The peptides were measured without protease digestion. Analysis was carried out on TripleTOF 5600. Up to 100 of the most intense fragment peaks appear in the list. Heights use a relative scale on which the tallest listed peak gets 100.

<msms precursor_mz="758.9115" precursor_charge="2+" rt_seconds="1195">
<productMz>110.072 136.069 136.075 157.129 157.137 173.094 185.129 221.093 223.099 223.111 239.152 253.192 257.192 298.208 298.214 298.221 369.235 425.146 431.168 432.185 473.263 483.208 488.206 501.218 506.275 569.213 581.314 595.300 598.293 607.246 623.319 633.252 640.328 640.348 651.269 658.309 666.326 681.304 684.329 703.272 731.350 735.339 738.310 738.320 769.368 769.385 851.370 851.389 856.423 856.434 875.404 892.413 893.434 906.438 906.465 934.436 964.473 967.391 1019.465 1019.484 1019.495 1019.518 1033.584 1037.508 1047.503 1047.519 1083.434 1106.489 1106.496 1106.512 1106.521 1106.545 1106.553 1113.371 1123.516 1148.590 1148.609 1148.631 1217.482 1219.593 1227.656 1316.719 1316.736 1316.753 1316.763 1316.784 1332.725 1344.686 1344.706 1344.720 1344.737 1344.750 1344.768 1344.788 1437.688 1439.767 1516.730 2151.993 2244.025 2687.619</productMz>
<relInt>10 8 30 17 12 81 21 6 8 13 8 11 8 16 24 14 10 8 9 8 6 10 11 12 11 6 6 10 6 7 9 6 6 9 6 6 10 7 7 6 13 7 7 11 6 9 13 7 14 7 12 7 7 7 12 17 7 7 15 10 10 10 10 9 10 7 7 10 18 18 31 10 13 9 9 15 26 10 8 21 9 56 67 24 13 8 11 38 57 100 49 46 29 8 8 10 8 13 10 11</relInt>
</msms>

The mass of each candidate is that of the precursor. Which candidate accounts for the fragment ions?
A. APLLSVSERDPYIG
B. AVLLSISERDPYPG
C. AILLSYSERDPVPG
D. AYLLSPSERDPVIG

The answer is C. Matched b and y ion counts: 0 for A, 2 for B, 14 for C and 0 for D.

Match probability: 99%
Peak assignments:
136.075,immonium Y
157.137,a2
173.094,y2
185.129,b2
298.214,b3
488.206,int. SERD
623.319,b11^2+
640.348,y6
769.385,y7
856.423,y8
1019.484,y9
1033.584,b9
1106.512,y10
1148.590,b10
1219.593,y11
1227.656,b11-H2O
1316.719,a12
1332.725,y12
1344.720,b12